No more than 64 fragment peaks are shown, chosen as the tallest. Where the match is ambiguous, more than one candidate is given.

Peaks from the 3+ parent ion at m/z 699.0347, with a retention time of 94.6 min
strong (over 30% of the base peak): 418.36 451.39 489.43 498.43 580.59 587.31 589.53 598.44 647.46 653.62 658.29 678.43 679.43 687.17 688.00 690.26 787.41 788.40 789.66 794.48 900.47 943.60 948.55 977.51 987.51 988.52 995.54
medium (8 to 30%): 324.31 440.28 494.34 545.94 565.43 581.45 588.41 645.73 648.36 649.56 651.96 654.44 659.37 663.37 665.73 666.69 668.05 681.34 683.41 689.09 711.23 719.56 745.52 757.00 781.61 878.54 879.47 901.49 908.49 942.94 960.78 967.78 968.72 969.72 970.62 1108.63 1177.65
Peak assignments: 418.36 is b1, 440.28 is y3, 494.34 is y8^2+, 545.94 is b7-H2O^2+, 565.43 is b2, 587.31 is y4, 588.41 is y4 13C, 589.53 is b8-H2O^2+, 598.44 is b8^2+, 658.29 is y5, 659.37 is y5 13C, 719.56 is b10^2+, 757.00 is y13-H2O^2+, 787.41 is y6, 788.40 is y6 13C, 794.48 is b4, 900.47 is y7, 901.49 is y7 13C, 908.49 is b5, 977.51 is b6-H2O, 987.51 is y8, 988.52 is y8 13C, 995.54 is b6, 1108.63 is b7, 1177.65 is b8-H2O
Leading candidate: (+304.21)-IFNDNSLSIEAFQHR - firm, 99%
Mods: a TMTpro tag on the N-terminus
Chemical formula: C87[13C]7H144N24[15N]2O28
Monoisotopic mass: 2094.0819 Da
Bonds covered: 11 of 14
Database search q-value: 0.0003
Measured neutral mass: 2094.082 Da
Order taken from the database: N3-D4, Q13-R15

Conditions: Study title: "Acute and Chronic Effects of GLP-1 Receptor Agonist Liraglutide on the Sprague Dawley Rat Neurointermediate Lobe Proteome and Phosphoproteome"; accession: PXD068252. The sample analysed here came from Rattus norvegicus. The sample: material: neurointermediate lobe of pituitary; strain: Sprague Dawley; fraction: 12. Enzyme used for proteolysis: trypsin. Precursors were fragmented using CID; instrument: Orbitrap Fusion Lumos. Expect fragment mass errors of up to 0.5 m/z.